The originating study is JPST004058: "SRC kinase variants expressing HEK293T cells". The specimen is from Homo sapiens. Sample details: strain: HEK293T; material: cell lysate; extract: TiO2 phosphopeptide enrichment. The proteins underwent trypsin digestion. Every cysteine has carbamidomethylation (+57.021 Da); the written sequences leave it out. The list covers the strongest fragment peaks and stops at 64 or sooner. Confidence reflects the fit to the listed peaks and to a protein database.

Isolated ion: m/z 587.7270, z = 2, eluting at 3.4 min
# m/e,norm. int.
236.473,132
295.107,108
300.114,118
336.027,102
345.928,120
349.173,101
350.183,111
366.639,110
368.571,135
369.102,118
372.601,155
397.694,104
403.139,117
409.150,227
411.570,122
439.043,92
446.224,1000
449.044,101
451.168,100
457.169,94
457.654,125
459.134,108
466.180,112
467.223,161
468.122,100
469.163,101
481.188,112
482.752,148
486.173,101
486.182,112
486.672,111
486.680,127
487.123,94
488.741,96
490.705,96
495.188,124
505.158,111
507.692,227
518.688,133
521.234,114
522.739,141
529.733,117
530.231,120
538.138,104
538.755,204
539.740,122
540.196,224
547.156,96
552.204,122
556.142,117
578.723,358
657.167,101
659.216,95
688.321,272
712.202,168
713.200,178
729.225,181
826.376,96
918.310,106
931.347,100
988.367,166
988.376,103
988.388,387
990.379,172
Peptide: ADGY[Phospho]NQPDSK
Reliability: firm, 99%
Molecular formula: C45H68N13O22P
Calculated monoisotopic mass: 1173.4339 Da
Bonds covered: 6 of 9
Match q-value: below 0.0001
Observed mass: 1173.439 Da
Stretches of unproven order: N5-Q6, D8-K10
Identified fragments: {"349.17": "y3", "446.22": "y4", "457.17": "y7-H2O(2+)", "466.18": "y7(2+)", "486.18": "y8-NH3(2+)", "486.68": "y8-NH3(2+) iso1", "487.12": "b4", "552.20": "y9(2+)", "578.72": "precursor-H2O(2+)", "688.32": "y6", "712.20": "b6-NH3", "729.23": "b6", "931.35": "y7", "988.38": "y8"}